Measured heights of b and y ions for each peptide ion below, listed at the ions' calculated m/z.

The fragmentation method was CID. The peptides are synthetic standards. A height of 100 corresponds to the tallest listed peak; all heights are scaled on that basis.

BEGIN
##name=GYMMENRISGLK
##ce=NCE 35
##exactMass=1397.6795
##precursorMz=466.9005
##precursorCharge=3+
# Peak m/z	abundance	Ion
130.602	0.01	y2(2+)
147.113	0.12	y1
159.113	0.10	y3(2+)
221.092	9.33	b2
259.171	0.35	y5(2+)
260.197	0.26	y2
317.218	0.61	y3
352.133	3.16	b3
404.250	2.03	y4
441.683	1.80	b7(2+)
458.764	7.11	y8(2+)
483.173	0.79	b4
498.225	0.65	b8(2+)
517.334	1.31	y5
524.284	30.86	y9(2+)
541.742	0.35	b9(2+)
570.252	0.37	b10(2+)
589.805	100.00	y10(2+)
612.216	0.73	b5
626.794	0.75	b11(2+)
671.336	0.31	y11(2+)
673.436	0.17	y6
726.259	0.20	b6
787.478	0.47	y7
882.360	0.14	b7
1139.497	0.02	b10
END

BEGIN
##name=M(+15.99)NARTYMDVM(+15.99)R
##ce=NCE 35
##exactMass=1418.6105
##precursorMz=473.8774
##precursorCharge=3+
# Peak m/z	abundance	Ion
175.119	26.88	y1
211.115	6.05	y3(2+)
245.116	39.89	b4(2+)
262.086	26.22	b2
268.628	13.48	y4(2+)
295.639	13.66	b5(2+)
322.154	22.53	y2
333.123	8.62	b3
334.149	25.34	y5(2+)
377.171	48.14	b6(2+)
415.680	62.99	y6(2+)
421.223	40.70	y3
442.691	57.03	b7(2+)
489.224	5.84	b4
500.205	26.76	b8(2+)
536.250	80.62	y4
544.255	36.21	y8(2+)
579.773	100.00	y9(2+)
590.271	22.94	b5
623.257	8.91	b10(2+)
636.795	34.59	y10(2+)
667.290	87.11	y5
753.335	25.44	b6
830.354	2.91	y6
884.375	3.54	b7
931.401	1.21	y7
999.402	0.78	b8
END

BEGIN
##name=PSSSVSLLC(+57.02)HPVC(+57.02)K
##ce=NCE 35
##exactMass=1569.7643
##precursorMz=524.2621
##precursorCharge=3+
# Peak m/z	abundance	Ion
154.075	0.03	y2(2+)
185.092	5.84	b2
252.136	0.93	y4(2+)
272.124	1.26	b3
307.143	4.66	y2
320.665	3.80	y5(2+)
359.156	1.30	b4
400.681	5.36	y6(2+)
406.212	1.59	y3
457.223	21.28	y7(2+)
458.225	5.55	b5
503.265	28.69	y4
513.765	5.74	y8(2+)
534.761	2.70	b10(2+)
545.257	1.77	b6
557.281	28.30	y9(2+)
583.287	0.71	b11(2+)
606.815	9.77	y10(2+)
632.821	4.20	b12(2+)
640.324	13.55	y5
650.331	19.17	y11(2+)
658.341	4.32	b7
693.847	100.00	y12(2+)
712.837	2.86	b13(2+)
737.363	93.41	y13(2+)
771.425	2.04	b8
800.354	14.50	y6
913.438	8.85	y7
931.455	1.52	b9
1026.522	1.58	y8
1068.514	0.62	b10
1113.554	2.36	y9
1212.623	0.18	y10
1264.635	0.10	b12
1299.655	0.02	y11
END

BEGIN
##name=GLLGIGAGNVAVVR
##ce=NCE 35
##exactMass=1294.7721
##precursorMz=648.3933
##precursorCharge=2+
# Peak m/z	abundance	Ion
274.187	13.10	y2
284.197	2.61	b3
341.218	12.55	b4
373.256	13.96	y3
393.235	0.14	y8(2+)
421.746	0.72	y9(2+)
444.293	13.87	y4
454.302	29.54	b5
478.288	2.03	y10(2+)
506.799	9.10	y11(2+)
511.324	7.61	b6
543.361	5.01	y5
563.341	18.32	y12(2+)
582.361	15.15	b7
619.883	1.44	y13(2+)
639.382	15.22	b8
657.404	7.79	y6
714.426	42.63	y7
753.425	1.90	b9
785.463	17.80	y8
842.484	100.00	y9
852.494	7.13	b10
923.531	10.39	b11
955.568	7.01	y10
1012.590	10.02	y11
1022.599	13.33	b12
1121.668	5.04	b13
1125.674	0.33	y12
END

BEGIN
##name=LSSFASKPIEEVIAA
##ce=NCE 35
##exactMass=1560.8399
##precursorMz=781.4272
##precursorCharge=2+
# Peak m/z	abundance	Ion
274.176	2.72	y3
288.155	0.41	b3
373.245	1.18	y4
409.724	0.84	b8(2+)
435.224	2.02	b4
466.266	1.41	b9(2+)
485.284	1.50	y9(2+)
502.287	1.88	y5
506.261	2.97	b5
564.319	1.44	y11(2+)
593.293	7.79	b6
595.309	11.80	b11(2+)
631.330	20.36	y6
637.853	1.08	y12(2+)
644.843	100.00	b12(2+)
681.369	17.32	y13(2+)
701.385	91.70	b13(2+)
721.388	24.76	b7
724.885	4.92	y14(2+)
736.903	71.58	b14(2+)
744.414	2.36	y7
818.441	1.34	b8
841.467	5.13	y8
931.525	5.37	b9
969.562	3.12	y9
1056.594	3.81	y10
1060.567	4.78	b10
1127.631	3.23	y11
1189.610	6.63	b11
1274.699	3.03	y12
1288.678	22.60	b12
1361.731	0.05	y13
1401.762	3.02	b13
1448.763	0.06	y14
1472.800	0.04	b14
END

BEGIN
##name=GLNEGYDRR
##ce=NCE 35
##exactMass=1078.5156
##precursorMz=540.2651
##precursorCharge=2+
# Peak m/z	abundance	Ion
171.113	2.06	b2
175.119	24.67	y1
285.156	4.13	b3
305.159	0.47	y4(2+)
331.220	100.00	y2
333.670	42.48	y5(2+)
398.191	6.48	y6(2+)
414.198	7.40	b4
446.247	7.86	y3
453.209	1.75	b8(2+)
455.212	13.62	y7(2+)
471.220	3.72	b5
511.754	3.59	y8(2+)
609.310	0.87	y4
634.283	5.14	b6
666.332	8.79	y5
749.310	37.92	b7
795.374	0.92	y6
905.411	12.01	b8
909.417	0.88	y7
END

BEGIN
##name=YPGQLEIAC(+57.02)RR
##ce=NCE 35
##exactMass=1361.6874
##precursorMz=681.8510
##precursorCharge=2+
# Peak m/z	abundance	Ion
261.123	2.23	b2
318.145	1.80	b3
331.220	1.82	y2
338.190	2.22	y5(2+)
402.711	1.02	y6(2+)
446.203	6.18	b4
459.253	2.99	y7(2+)
491.251	2.35	y3
523.282	8.09	y8(2+)
551.793	100.00	y9(2+)
559.287	2.93	b5
562.288	3.53	y4
594.795	1.87	b10(2+)
600.319	20.62	y10(2+)
675.372	7.40	y5
688.330	2.36	b6
801.414	2.27	b7
804.414	2.64	y6
872.451	3.77	b8
917.499	1.00	y7
1032.482	1.54	b9
1045.557	1.27	y8
1102.579	1.52	y9
1188.583	17.43	b10
1199.631	0.41	y10
END